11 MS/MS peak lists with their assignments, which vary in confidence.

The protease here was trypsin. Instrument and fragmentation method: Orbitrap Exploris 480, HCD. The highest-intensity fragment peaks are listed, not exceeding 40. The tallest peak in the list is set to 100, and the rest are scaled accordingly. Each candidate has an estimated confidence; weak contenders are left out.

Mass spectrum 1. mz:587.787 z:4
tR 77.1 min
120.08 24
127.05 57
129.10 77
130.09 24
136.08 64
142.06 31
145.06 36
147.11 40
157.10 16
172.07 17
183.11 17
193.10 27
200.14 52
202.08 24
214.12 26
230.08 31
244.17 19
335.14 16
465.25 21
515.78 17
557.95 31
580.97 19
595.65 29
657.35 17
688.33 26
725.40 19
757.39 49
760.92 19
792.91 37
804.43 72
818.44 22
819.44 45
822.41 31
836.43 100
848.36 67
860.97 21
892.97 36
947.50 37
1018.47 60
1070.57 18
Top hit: [Carbamidomethyl]-DGNGYISAAELRHVM[Oxidation]TNLGEK (confidence 25%); alternatively D[Carbamidomethyl]GNGYISAAELRHVM[Oxidation]TNLGEK (confidence 10%); alternatively anything else (confidence 65%)
Too few site-determining ions to place the modification firmly.
Matched peaks under the best match: 129.10: y1-H2O+, 130.09: y1-NH3+, 136.08: Imm-Y, 145.06: a1+, 147.11: y1+, 202.08: a2+, 230.08: b2+, 335.14: int NGY, 557.95: y15+++, 595.65: y16+++, 657.35: y11++, 725.40: y13-CH4SO++, 757.39: y13++, 760.92: y14-CH4SO++, 792.91: y14++, 804.43: y15-CH4SO++, 836.43: y15++, 860.97: y16-CH4SO++, 892.97: y16++

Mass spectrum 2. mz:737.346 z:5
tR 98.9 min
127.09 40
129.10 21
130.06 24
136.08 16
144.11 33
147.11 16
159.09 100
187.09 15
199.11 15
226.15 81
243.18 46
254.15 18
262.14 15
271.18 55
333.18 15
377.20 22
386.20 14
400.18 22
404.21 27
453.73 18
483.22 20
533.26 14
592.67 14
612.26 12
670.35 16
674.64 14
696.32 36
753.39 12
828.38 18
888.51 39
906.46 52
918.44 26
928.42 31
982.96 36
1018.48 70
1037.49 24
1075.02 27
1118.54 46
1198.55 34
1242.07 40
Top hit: [Carbamyl]-KVPTSNTEGGWSC[Carbamidomethyl]SLAEYIRHNDMPIYEAADK (confidence 75%); alternatively K[Carbamyl]VPTSNTEGGWSC[Carbamidomethyl]SLAEYIRHNDMPIYEAADK (confidence 10%); alternatively anything else (confidence 15%)
Too few site-determining ions to place the modification firmly.
Matched peaks under the best match: 127.09: b2-H2O++, 129.10: y1-H2O+, 136.08: Imm-Y, 144.11: a1+, 147.11: y1+, 159.09: Imm-W, 199.11: int PT, 243.18: a2+, 254.15: b2-NH3+, 262.14: y2+, 271.18: b2+, 333.18: y3+, 377.20: b7-H2O++, 386.20: b7++, 400.18: int PTSN, 404.21: y4+, 453.73: y8++, 533.26: y5+, 670.35: b6+, 696.32: y6+, 753.39: b7-H2O+, 828.38: y21+++, 906.46: y8+, 918.44: y15++, 928.42: y24+++, 982.96: y16++, 1018.48: y17++, 1037.49: y9+, 1075.02: y18++, 1118.54: y19++, 1198.55: y20++, 1242.07: y21++

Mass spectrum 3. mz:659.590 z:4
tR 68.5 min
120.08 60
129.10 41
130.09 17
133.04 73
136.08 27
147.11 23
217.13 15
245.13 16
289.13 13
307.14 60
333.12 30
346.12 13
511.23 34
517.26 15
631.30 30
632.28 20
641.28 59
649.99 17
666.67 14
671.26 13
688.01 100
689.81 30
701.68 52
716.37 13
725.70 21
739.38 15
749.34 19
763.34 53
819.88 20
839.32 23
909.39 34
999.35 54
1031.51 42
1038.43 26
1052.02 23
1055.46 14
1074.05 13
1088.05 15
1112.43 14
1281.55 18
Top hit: no confident match

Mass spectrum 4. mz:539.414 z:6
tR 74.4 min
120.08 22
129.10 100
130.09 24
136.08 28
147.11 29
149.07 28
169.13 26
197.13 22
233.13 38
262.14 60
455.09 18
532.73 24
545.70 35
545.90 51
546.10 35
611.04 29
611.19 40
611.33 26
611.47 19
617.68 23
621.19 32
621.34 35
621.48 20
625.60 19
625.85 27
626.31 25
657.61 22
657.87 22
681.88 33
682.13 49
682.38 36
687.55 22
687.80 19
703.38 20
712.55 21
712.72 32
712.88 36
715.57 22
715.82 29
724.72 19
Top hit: MQILVERFKPYC[Carbamidomethyl]NFD[Dehydrated]KYDEDHSGDDK (confidence 5%); alternatively MQILVERFKPYC[Carbamidomethyl]NFDKYD[Dehydrated]EDHSGDDK (confidence 5%); alternatively MQILVERFKPYC[Carbamidomethyl]NFDKYDED[Dehydrated]HSGDDK (confidence 5%); alternatively MQILVERFKPYC[Carbamidomethyl]NFDKYDEDHSGD[Dehydrated]DK (confidence 5%); alternatively anything else (confidence 80%)
Too few site-determining ions to place the modification firmly.
Matched peaks under the best match: 120.08: Imm-F, 129.10: y1-H2O+, 130.09: y1-NH3+, 136.08: Imm-Y, 147.11: y1+, 262.14: y2+, 703.38: b11++

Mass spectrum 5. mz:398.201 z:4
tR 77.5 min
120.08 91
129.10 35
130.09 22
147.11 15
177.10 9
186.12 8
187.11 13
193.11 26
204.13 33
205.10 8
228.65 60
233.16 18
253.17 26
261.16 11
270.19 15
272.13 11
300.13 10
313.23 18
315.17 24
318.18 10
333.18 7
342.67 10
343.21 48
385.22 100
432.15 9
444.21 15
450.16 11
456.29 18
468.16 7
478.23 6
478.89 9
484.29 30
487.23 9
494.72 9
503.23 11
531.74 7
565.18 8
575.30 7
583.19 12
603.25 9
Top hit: IRDVTFLFNEEGK and a sodium ion in place of a proton (+21.982 Da), position not fixed by the fragments (confidence 90%)
Matched peaks: 120.08: Imm-F, 129.10: y1-H2O+, 130.09: y1-NH3+, 147.11: y1+, 186.12: y2-H2O+, 187.11: y2-NH3+, 193.11: b3++, 204.13: y2+, 233.16: int FL-CO, 253.17: b2-NH3+, 261.16: int FL, 270.19: b2+, 272.13: int RD, 315.17: y3-H2O+, 333.18: y3+, 385.22: b3+, 456.29: a4+, 484.29: b4+, 494.72: y8-NH3++

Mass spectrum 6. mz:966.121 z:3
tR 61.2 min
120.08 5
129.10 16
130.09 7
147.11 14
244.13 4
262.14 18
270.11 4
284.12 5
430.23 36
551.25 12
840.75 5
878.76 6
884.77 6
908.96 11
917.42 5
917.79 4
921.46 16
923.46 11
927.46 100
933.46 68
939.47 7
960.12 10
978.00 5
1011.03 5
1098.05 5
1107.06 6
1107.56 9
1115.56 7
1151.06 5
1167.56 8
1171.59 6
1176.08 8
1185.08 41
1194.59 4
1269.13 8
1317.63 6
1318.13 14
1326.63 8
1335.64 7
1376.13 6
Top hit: ESAFQSEPRISESLVRHASTSS[Phospho]PADK (confidence 45%); alternatively anything else (confidence 55%)
Matched peaks: 120.08: Imm-F, 129.10: y1-H2O+, 130.09: y1-NH3+, 147.11: y1+, 244.13: y2-H2O+, 262.14: y2+, 270.11: b3-H2O+, 284.12: int PAD, 430.23: y4+, 908.96: b16++, 933.46: precursor-H3PO4+++, 960.12: precursor-H2O+++, 1098.05: b20-H2O++, 1107.06: b20++, 1107.56: b20++ isotope, 1167.56: y21++, 1185.08: b22-H3PO4++, 1269.13: b24-H3PO4++, 1318.13: b24++, 1326.63: b25-H3PO4++

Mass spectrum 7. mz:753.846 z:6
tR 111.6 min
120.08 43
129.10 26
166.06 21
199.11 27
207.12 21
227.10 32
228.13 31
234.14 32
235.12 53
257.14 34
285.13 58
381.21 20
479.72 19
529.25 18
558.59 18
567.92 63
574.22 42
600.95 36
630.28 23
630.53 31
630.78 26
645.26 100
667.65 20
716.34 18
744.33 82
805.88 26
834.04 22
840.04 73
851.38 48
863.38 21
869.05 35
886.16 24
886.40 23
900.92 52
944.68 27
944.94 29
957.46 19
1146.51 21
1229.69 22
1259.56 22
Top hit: HFSSDAVPHPRFYC[Carbamidomethyl]VLSPEASEDDLNRLDSVAC[Carbamidomethyl]DVLFSK and a calcium ion in place of two protons (+37.947 Da), position not fixed by the fragments (confidence 40%); alternatively anything else (confidence 60%)
Matched peaks: 120.08: Imm-F, 129.10: y1-H2O+, 199.11: int PE-CO, 207.12: int PH-CO, 227.10: int PE, 228.13: int LN, 234.14: y2+, 235.12: int PH, 257.14: a2+, 285.13: b2+, 381.21: y3+, 567.92: b14+++, 574.22: b5+, 600.95: b15+++, 645.26: b6+, 667.65: b17+++, 716.34: a7+, 744.33: b7+, 840.04: y22+++, 851.38: b14++, 869.05: y23+++, 900.92: b15++, 957.46: b16++, 1146.51: y20++, 1259.56: y22++

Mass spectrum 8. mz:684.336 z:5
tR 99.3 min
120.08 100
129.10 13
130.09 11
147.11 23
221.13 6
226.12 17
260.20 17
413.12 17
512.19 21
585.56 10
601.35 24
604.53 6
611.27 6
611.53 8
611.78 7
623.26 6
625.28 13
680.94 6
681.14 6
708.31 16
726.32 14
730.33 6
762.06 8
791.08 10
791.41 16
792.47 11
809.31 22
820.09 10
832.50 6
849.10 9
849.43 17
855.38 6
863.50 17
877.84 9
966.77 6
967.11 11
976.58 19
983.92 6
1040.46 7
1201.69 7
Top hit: DC[Carbamidomethyl]HVLTFSSSGSVSDHLVLHPQLATGNFIIK plus a calcium ion in place of two protons (+37.947 Da), site not determined (confidence 90%)
Matched peaks: 120.08: Imm-F, 129.10: y1-H2O+, 130.09: y1-NH3+, 147.11: y1+, 226.12: int PQ, 260.20: y2+, 413.12: b3+, 512.19: b4+, 585.56: b16+++, 601.35: y11++, 623.26: b17+++, 625.28: b5+, 680.94: precursor-NH3^5, 681.14: precursor-NH3^5 isotope, 708.31: b6-H2O+, 726.32: b6+, 762.06: y21+++, 791.08: y22+++, 791.41: y22+++ isotope, 792.47: y7+, 809.31: b15++, 820.09: y23+++, 832.50: y15++, 849.10: y24+++, 849.43: y24+++ isotope, 855.38: b7-H2O+, 863.50: y8+, 877.84: b16++, 966.77: b27+++, 967.11: b27+++ isotope, 976.58: y9+, 983.92: b18++, 1040.46: b19++, 1201.69: y11+

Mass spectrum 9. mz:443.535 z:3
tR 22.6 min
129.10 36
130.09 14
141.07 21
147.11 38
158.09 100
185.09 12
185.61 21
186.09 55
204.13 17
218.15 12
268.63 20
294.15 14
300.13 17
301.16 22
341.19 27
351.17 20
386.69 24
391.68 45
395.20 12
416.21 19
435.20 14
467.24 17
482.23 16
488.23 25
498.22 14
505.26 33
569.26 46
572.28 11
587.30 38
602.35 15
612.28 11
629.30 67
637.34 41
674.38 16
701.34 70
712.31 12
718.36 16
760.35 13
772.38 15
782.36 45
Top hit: [Carbamyl]-RTPSSGMSSTM[Oxidation]K (confidence 85%); alternatively anything else (confidence 15%)
Chemical formula: C50H89N17O21S2; Matched intensity: 32%
Matched peaks: 129.10: y1-H2O+, 130.09: y1-NH3+, 147.11: y1+, 294.15: y2+, 301.16: b2+, 395.20: y3+, 467.24: b4-H2O+, 482.23: y4+, 505.26: y5-CH4SO+, 569.26: y5+, 572.28: b5+, 612.28: b6-NH3+, 629.30: b6+, 760.35: b7+

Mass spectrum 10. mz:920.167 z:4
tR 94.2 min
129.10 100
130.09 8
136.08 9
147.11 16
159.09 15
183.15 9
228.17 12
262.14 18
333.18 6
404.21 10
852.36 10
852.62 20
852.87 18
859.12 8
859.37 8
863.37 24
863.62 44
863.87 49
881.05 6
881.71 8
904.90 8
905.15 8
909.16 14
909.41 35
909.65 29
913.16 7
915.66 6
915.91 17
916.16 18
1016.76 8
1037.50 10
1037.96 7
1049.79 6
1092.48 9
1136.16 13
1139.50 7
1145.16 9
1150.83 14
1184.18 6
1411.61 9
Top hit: KVPTSNTEGGWSC[Carbamidomethyl]SLAEYIRHNDMPIYEAADK and a potassium ion in place of a proton (+37.956 Da), position not fixed by the fragments (confidence 40%); alternatively anything else (confidence 60%)
Matched peaks: 129.10: y1-H2O+, 130.09: y1-NH3+, 136.08: Imm-Y, 147.11: y1+, 159.09: Imm-W, 228.17: b2+, 262.14: y2+, 333.18: y3+, 404.21: y4+, 863.37: y30++++, 863.62: y30++++ isotope, 863.87: y30++++ 2nd isotope, 881.05: b23+++, 915.66: precursor-H2O++++, 915.91: precursor-NH3++++, 916.16: precursor-NH3++++ isotope, 1037.50: y9+, 1139.50: b30+++, 1150.83: y30+++

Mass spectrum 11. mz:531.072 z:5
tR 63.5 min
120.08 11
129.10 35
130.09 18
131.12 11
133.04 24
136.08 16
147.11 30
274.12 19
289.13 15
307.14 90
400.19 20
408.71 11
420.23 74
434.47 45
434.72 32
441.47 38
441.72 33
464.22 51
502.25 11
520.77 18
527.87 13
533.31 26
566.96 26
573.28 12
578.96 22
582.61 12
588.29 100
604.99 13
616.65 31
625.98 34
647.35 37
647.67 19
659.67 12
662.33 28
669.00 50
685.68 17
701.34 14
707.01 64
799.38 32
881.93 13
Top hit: [Carbamidomethyl]-ADRVYHQLM[Oxidation]GHRPQLENLLC[Carbamidomethyl]K (confidence 55%); alternatively AD[Carbamidomethyl]RVYHQLM[Oxidation]GHRPQLENLLC[Carbamidomethyl]K (confidence 5%); alternatively anything else (confidence 40%)
Too few site-determining ions to place the modification firmly.
Matched peaks under the best match: 129.10: y1-H2O+, 130.09: y1-NH3+, 133.04: Imm-C(cam), 136.08: Imm-Y, 147.11: y1+, 274.12: int LC[Carbamidomethyl], 289.13: y2-H2O+, 307.14: y2+, 400.19: b3+, 420.23: y3+, 464.22: b7++, 520.77: b8++, 533.31: y4+, 588.29: b14+++, 625.98: b15+++, 647.35: y5+, 662.33: b5+, 669.00: b16+++, 707.01: b17+++, 799.38: b6+, 881.93: b14++